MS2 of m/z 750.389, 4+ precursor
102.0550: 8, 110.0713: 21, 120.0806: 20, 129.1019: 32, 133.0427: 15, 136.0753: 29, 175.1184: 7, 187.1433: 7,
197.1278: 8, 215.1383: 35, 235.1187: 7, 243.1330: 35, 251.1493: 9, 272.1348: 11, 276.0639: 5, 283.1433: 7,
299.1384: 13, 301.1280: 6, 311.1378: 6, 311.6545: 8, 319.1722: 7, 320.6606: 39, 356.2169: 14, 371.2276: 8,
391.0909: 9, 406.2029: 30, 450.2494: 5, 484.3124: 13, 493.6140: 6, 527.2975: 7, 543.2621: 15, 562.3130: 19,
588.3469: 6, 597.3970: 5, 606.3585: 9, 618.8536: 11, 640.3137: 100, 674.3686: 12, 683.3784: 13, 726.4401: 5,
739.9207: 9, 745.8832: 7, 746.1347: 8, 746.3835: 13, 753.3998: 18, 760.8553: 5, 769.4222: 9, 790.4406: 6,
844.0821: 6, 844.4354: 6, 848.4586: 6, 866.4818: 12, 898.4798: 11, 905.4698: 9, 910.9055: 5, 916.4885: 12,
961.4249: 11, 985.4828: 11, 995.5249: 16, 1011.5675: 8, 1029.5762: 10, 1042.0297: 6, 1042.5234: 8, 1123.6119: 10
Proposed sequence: ELILHYFLC[Carbamidomethyl]DDTIEIKELLPHSSGR
Est. probability: 99%
Formula: C135H212N34O41S
Monoisotopic mass: 2997.5270 Da
From protein: EF-hand domain-containing family member C2 (EFHC2, Q5JST6)
Position in protein: 248-272
Organism: Homo sapiens
Observed mass: 2997.527 Da
Order taken from the database: E1-L2, S23-G24
Assigned peaks: 102.0550 [a1], 110.0713 [Imm-H], 120.0806 [Imm-F], 133.0427 [Imm-C(cam)], 136.0753 [Imm-Y], 175.1184 [y1], 215.1383 [a2], 235.1187 [internal-PH], 243.1330 [b2], 251.1493 [internal-LH], 272.1348 [y5^2+], 276.0639 [internal-C[Carbamidomethyl]D], 283.1433 [internal-YF-28], 301.1280 [internal-HY], 311.1378 [internal-YF], 311.6545 [y6-18^2+], 319.1722 [y3], 320.6606 [y6^2+], 356.2169 [b3], 371.2276 [internal-EIK], 391.0909 [internal-C[Carbamidomethyl]DD], 406.2029 [y4], 484.3124 [internal-IEIK], 493.6140 [y13^3+], 527.2975 [y14^3+], 543.2621 [y5], 562.3130 [y10^2+], 588.3469 [b5-18], 606.3585 [b5], 618.8536 [y11^2+], 640.3137 [y6], 674.3686 [y12-18^2+], 683.3784 [y12^2+], 739.9207 [y13^2+], 745.8832 [precursor-18^4+], 746.1347 [precursor-17^4+], 746.3835 [precursor-17^4+ iso1], 753.3998 [y7], 760.8553 [b12^2+], 769.4222 [b6], 790.4406 [y14^2+], 844.0821 [y21^3+], 866.4818 [y8], 898.4798 [b7-18], 905.4698 [y16^2+], 916.4885 [b7], 985.4828 [y17^2+], 995.5249 [y9], 1011.5675 [b8-18], 1029.5762 [b8], 1042.0297 [y18^2+], 1042.5234 [y18^2+ iso1], 1123.6119 [y10]

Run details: The sample was obtained from Homo sapiens. Conditions of this sample: material: ejaculated spermatozoa. Digestion of the proteins employed trypsin. Fragmentation technique: HCD.